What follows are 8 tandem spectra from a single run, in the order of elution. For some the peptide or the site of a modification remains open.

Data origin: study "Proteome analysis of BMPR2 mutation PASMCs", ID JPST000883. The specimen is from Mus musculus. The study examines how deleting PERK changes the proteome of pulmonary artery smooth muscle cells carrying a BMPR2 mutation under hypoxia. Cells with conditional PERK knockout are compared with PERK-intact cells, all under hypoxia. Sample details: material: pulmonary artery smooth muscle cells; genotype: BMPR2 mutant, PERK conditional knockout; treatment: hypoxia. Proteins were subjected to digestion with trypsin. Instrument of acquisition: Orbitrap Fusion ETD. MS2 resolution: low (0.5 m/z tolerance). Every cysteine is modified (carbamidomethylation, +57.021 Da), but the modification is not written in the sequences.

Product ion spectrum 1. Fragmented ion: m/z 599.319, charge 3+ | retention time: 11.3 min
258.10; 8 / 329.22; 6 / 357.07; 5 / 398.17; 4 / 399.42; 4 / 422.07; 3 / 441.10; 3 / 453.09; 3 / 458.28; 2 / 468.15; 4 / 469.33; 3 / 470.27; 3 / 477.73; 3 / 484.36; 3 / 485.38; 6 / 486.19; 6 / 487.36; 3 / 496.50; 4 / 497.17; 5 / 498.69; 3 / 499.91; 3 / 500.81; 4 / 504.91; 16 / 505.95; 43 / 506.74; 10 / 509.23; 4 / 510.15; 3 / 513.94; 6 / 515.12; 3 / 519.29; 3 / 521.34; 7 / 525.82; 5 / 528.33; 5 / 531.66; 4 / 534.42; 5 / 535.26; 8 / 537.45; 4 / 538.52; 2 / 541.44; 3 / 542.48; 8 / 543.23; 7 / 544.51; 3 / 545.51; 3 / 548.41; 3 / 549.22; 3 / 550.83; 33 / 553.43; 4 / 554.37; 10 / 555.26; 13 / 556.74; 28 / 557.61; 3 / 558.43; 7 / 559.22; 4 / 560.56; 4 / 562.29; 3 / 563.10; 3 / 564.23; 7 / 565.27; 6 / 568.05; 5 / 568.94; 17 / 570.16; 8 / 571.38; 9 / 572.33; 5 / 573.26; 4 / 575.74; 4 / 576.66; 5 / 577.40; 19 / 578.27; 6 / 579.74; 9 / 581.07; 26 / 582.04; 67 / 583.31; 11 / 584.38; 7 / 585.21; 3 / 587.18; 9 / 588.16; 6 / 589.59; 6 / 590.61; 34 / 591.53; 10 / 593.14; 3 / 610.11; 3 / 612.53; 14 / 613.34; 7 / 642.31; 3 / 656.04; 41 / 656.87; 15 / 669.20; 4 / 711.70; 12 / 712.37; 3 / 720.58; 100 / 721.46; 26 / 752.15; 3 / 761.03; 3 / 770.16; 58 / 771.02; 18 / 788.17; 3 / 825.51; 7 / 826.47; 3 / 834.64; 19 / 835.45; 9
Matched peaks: 528.33 [y4+]; 504.91 [y8++]; 612.53 [y10++ +SQ]; 656.04 [y11++ +S]; 720.58 [y12++ +E]; 770.16 [y13++ +V]; 834.64 [y14++ +E]; 556.74 [y14+++]; 258.10 [b3+ +GAE]; 486.19 [b5+ +VE]; 550.83 [b15+++]; 555.26 [b6-H2O+]; 568.94 [y9++ or b11-H2O++]
Proposed sequence: GAEVESSQPLRNPQRK
Confidence: 0.99
Taxon: Mus musculus

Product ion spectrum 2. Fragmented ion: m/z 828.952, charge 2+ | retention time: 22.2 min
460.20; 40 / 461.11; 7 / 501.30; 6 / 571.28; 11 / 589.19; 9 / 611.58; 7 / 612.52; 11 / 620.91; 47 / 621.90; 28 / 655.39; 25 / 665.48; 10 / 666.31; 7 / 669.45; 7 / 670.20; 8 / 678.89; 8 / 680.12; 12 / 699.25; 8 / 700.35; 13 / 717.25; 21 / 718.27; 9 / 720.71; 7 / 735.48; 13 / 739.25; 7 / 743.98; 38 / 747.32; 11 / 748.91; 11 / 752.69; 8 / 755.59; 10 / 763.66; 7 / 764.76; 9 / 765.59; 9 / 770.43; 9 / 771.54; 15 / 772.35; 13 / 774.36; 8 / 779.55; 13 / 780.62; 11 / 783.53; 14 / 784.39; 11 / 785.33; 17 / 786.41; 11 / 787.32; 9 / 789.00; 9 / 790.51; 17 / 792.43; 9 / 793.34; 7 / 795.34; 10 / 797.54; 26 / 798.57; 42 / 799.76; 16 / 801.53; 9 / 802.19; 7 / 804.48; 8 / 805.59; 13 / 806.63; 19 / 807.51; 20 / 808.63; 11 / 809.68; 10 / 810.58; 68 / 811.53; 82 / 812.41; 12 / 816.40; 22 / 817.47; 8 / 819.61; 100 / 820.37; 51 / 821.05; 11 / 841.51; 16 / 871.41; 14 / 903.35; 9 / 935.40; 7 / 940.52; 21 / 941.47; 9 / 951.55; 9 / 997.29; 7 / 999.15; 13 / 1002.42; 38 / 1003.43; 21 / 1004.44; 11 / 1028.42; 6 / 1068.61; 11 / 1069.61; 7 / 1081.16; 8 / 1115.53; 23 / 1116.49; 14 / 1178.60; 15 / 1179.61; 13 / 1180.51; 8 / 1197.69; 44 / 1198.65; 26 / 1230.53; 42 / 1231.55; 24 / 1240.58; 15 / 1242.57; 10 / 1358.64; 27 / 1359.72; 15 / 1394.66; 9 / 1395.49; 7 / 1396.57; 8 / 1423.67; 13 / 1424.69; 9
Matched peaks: 460.20 [y4+]; 589.19 [y5+ +E]; 717.25 [y6+ +Q]; 816.40 [y7+ +V]; 1002.42 [y8+ +W]; 1115.53 [y9+ +I]; 1230.53 [y10+ +D]; 1358.64 [y11+ +K]; 743.98 [y12++ +K]; 779.55 [y13++ +A]; 655.39 [b6+]; 841.51 [b7+ +W]; 940.52 [b8+ +V]; 1068.61 [b9+ +Q]; 1197.69 [b10+ +E]; 1423.67 [b12+ +PE]; 571.28 [y5-H2O+]; 699.25 [y6-H2O+]; 819.61 [prec-H2O++]; 461.11 [y4+ 13C]; 718.27 [y6+ 13C]; 817.47 [y7+ 13C]; 941.47 [b8+ 13C]; 1003.43 [y8+ 13C]; 1069.61 [b9+ 13C]; 1116.49 [y9+ 13C]; 1198.65 [b10+ 13C]; 1231.55 [y10+ 13C]; 1359.72 [y11+ 13C]; 1424.69 [b12+ 13C]
Proposed sequence: VAKKDIWVQEPESK
Confidence: 0.99
Taxon: Mus musculus

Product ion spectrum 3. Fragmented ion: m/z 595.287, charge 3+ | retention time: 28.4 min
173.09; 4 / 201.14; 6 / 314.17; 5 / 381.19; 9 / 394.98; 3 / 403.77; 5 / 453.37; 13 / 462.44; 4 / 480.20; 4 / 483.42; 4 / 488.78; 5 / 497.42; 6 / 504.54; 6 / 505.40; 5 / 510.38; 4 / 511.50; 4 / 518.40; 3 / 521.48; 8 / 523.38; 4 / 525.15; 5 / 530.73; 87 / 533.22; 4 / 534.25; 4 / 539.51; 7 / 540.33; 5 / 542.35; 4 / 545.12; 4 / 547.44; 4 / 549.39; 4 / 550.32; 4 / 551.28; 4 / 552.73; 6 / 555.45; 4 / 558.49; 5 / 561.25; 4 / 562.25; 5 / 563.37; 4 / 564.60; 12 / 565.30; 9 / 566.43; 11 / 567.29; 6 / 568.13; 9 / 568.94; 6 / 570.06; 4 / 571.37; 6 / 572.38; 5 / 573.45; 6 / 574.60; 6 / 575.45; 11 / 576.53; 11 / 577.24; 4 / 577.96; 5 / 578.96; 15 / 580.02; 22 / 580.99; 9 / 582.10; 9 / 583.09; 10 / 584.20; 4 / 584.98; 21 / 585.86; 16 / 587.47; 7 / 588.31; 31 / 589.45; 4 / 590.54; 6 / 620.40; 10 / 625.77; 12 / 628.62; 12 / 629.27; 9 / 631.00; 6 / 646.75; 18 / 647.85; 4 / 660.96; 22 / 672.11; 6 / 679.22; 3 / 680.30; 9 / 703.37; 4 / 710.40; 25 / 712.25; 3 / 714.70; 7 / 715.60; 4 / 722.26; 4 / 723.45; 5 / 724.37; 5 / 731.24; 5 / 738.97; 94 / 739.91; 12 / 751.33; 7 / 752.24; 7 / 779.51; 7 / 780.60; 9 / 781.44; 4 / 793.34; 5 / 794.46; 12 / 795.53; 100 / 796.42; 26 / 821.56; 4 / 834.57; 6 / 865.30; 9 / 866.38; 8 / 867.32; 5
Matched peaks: 703.37 [y7+]; 530.73 [y11++]; 578.96 [y12++ +P]; 628.62 [y13++ +V]; 453.37 [b10-H2O++]
Proposed sequence: EGPSASVPPTASEGSSAPR
Confidence: 0.50

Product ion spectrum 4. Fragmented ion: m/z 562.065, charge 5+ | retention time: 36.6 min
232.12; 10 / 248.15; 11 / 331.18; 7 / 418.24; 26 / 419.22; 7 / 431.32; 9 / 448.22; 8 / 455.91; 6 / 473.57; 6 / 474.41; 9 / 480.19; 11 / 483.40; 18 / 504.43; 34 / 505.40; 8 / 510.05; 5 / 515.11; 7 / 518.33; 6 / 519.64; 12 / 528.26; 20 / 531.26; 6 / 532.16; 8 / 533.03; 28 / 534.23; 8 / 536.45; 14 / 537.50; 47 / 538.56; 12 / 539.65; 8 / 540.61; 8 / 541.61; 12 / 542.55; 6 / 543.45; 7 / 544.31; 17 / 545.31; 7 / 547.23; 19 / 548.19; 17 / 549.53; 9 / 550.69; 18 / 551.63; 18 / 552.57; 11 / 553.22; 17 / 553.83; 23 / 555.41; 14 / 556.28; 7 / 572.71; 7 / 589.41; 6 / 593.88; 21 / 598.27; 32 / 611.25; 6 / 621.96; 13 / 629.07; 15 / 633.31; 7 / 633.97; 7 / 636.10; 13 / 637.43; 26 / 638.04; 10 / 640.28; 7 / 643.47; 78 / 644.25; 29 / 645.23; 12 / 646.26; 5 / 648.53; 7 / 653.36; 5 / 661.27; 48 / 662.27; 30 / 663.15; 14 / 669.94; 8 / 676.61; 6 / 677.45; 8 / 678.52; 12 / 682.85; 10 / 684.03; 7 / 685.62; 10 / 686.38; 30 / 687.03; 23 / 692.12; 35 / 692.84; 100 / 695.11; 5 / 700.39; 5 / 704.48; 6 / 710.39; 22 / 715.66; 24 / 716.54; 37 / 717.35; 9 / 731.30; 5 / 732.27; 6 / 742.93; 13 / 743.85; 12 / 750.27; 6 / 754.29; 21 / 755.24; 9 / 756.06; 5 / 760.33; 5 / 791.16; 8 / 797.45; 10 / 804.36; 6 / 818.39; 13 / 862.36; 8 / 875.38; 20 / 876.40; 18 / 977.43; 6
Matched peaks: 232.12 [y2+ +GR]; 418.24 [y3+ +W]; 547.23 [y4+ +E]; 661.27 [y5+ +N]; 732.27 [y6+ +A]; 504.43 [y8++ +QF]; 804.36 [b7+]; 862.36 [y7-NH3+]; 528.26 [b10++ or a5+]; 419.22 [y3+ 13C]
Proposed sequence: EAVQKFTGHGAEDSRADQFANEWGR
Confidence: 0.99
Taxon: Mus musculus

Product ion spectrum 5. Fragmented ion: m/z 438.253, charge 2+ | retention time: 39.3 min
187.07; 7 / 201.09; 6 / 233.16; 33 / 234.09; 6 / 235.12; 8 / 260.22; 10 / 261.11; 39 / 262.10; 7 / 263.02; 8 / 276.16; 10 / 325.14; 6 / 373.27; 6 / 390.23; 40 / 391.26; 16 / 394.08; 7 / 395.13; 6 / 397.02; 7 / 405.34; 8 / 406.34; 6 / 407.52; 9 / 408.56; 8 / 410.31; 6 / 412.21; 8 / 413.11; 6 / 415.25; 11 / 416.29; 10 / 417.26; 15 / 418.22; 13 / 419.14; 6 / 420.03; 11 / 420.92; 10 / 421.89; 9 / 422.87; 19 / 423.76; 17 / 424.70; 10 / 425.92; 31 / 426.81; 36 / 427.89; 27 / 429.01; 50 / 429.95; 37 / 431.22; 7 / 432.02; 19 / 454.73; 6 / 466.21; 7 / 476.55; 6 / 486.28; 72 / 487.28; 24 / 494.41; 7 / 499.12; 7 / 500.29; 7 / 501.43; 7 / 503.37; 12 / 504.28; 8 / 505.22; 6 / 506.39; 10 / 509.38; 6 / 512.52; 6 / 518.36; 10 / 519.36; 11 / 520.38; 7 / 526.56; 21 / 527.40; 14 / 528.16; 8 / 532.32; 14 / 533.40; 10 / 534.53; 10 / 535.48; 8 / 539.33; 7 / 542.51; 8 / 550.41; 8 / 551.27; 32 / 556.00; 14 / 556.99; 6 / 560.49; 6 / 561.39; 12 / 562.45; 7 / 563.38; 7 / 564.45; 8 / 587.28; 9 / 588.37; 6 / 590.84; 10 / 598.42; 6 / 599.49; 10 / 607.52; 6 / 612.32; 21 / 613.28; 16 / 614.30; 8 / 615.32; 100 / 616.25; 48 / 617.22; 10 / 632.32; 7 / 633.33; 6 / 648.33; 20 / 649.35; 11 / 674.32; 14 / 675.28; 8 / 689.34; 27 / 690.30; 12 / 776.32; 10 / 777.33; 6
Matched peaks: 390.23 [y3+ +KDK]; 503.37 [y4+ +I]; 689.34 [y5+ +W]; 776.32 [y6+ +S]; 187.07 [b2+ +VS]; 486.28 [b4+ +WI]; 429.01 [prec-H2O++]; 487.28 [b4+ 13C]; 690.30 [y5+ 13C]; 777.33 [y6+ 13C]
Proposed sequence: VSWIKDK
Confidence: 0.60

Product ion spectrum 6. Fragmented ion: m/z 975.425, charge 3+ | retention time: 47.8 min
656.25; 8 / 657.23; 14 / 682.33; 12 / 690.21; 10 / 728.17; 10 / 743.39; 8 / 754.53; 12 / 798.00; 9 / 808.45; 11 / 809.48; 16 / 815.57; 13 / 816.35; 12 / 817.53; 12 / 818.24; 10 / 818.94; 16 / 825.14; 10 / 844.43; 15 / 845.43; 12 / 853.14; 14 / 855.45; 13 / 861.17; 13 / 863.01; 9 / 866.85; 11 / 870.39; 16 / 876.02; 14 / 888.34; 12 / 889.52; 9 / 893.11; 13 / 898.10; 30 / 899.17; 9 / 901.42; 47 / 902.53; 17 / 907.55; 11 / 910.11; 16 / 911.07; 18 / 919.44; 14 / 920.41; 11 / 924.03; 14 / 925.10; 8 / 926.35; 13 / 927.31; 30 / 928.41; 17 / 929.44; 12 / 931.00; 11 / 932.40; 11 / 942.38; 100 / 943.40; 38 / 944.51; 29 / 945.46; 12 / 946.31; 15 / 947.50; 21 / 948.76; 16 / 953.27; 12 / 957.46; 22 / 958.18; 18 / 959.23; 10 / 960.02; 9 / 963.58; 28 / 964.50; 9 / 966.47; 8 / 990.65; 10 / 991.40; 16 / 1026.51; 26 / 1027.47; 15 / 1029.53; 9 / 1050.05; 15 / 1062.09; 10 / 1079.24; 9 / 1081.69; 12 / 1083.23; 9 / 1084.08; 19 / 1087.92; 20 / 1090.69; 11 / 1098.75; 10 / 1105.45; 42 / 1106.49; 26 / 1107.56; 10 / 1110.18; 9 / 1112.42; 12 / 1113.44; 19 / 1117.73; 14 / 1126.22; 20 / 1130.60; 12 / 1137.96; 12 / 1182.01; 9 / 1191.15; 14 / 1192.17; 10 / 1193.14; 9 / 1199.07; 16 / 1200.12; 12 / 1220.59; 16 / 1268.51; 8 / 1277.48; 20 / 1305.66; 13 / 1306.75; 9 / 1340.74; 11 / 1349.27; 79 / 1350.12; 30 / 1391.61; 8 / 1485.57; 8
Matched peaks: 682.33 [y6+]; 942.38 [y8+ +PY]; 1105.45 [y9+ +Y]; 1220.59 [y10+ +D]; 1277.48 [y11+ +G]; 1391.61 [y12+ +N]; 898.10 [y15++ +CKD]; 1026.51 [y17++ +AW]; 1090.69 [y18++ +Q]; 1126.22 [y19++ +A]; 1305.66 [y22++ +TEE]; 1349.27 [y23++ +S]; 1130.60 [b10+]; 901.42 [b16-H2O++]; 943.40 [y8+ 13C]; 1106.49 [y9+ 13C]
Proposed sequence: QVSTEEAQAWCKDNGDYPYFETSAK
Confidence: 0.99

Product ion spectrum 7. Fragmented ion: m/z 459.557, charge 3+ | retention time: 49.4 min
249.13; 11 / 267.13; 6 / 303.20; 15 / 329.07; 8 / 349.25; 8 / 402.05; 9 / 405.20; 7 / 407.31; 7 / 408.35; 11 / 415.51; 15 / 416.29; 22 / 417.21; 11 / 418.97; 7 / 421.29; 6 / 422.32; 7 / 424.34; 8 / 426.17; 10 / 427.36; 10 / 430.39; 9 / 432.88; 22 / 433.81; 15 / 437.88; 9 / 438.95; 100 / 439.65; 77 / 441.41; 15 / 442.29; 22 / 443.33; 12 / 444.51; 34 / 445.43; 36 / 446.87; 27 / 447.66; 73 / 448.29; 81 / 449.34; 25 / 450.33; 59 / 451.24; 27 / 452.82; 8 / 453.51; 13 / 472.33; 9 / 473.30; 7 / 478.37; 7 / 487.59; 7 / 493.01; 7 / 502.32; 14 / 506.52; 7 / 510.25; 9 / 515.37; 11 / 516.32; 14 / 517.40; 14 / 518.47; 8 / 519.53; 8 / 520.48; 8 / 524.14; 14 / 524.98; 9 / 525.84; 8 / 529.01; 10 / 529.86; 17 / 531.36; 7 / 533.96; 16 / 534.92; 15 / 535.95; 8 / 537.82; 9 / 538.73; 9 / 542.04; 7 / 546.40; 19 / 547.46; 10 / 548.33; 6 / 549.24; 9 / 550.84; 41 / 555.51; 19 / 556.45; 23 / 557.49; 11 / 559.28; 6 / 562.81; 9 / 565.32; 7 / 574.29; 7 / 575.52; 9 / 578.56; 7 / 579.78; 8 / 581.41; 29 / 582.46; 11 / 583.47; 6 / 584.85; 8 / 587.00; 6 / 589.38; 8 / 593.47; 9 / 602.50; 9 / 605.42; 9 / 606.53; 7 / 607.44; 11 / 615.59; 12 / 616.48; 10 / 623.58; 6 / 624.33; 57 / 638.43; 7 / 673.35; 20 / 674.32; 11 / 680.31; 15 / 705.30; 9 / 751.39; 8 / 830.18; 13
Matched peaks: 516.32 [y10++]; 624.33 [y12++ +SE]; 303.20 [b6++]; 559.28 [b11++]; 444.51 [y8++ or y4+]
Proposed sequence: ESEGSDDNVALLK
Confidence: 0.90
Taxon: Mus musculus

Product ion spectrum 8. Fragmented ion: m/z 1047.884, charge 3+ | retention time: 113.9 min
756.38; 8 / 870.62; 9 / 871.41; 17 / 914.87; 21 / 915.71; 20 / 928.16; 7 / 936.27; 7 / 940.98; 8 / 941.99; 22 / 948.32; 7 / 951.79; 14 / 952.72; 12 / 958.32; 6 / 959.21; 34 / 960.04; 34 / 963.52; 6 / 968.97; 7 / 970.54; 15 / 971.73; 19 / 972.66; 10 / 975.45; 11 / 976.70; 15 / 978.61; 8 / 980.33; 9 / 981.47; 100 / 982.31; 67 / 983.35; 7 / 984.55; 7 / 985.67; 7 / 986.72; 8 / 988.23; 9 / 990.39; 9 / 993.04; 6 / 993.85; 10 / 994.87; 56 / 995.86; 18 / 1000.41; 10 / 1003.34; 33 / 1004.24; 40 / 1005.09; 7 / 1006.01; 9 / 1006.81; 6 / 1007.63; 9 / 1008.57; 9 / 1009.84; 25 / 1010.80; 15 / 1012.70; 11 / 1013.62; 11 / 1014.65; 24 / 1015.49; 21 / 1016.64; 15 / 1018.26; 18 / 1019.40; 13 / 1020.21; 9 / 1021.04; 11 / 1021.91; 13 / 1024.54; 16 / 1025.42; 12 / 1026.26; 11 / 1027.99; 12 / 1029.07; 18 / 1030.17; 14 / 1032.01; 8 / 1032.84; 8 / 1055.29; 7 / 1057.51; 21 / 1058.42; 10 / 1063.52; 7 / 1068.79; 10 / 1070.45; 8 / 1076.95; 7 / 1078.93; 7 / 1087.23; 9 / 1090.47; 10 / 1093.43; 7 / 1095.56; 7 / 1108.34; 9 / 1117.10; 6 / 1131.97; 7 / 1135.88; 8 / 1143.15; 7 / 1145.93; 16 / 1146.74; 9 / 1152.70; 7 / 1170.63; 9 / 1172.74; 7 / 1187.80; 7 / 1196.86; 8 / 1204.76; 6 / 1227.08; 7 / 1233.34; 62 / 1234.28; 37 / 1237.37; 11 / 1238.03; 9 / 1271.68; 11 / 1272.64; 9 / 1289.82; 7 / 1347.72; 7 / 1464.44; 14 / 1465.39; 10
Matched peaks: 756.38 [y6+]; 970.54 [y8+ +VD]; 1057.51 [y9+ +S]; 1170.63 [y10+ +I]; 1007.63 [y18++]; 1233.34 [y22++]; 1289.82 [y23++ +I]; 1464.44 [y26++ +SFD]; 986.72 [b18++]; 981.47 [b9-H2O+]; 871.41 [y7+ or b8+]; 1271.68 [y11+ or b24++]; 982.31 [b9-H2O+ 13C]; 1058.42 [y9+ 13C]
Proposed sequence: TISFDIPPQEVLTKDSVTISVDGVVYYR
Confidence: 0.90
Taxon: Mus musculus